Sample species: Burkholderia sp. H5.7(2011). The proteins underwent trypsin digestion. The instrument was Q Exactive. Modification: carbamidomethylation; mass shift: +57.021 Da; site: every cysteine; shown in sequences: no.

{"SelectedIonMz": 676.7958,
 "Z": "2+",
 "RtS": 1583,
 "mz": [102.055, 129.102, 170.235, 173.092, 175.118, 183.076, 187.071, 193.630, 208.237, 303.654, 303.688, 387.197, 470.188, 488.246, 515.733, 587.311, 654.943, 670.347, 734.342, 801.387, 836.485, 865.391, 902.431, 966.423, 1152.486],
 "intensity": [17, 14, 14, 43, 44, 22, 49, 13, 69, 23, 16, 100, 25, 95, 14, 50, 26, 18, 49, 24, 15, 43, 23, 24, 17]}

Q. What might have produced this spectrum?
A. EAGETMM[Oxidation]VTPDR
Est. probability: 98%
Other candidates: none

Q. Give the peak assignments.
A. y1 175.118 | y3 387.197 | y4 488.246 | y5 587.311 | y6 734.342 | y7 865.391 | y8 966.423 | y10 1152.486 | y6-CH4SO 670.347 | y7-CH4SO 801.387 | y8-CH4SO 902.431 | b2-H2O 183.076 | b5-H2O 470.188 | a1 102.055 | a2 173.092 | int GE 187.071

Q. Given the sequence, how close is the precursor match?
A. The theoretical m/z is 676.7947, which gives an error of +1.7 ppm.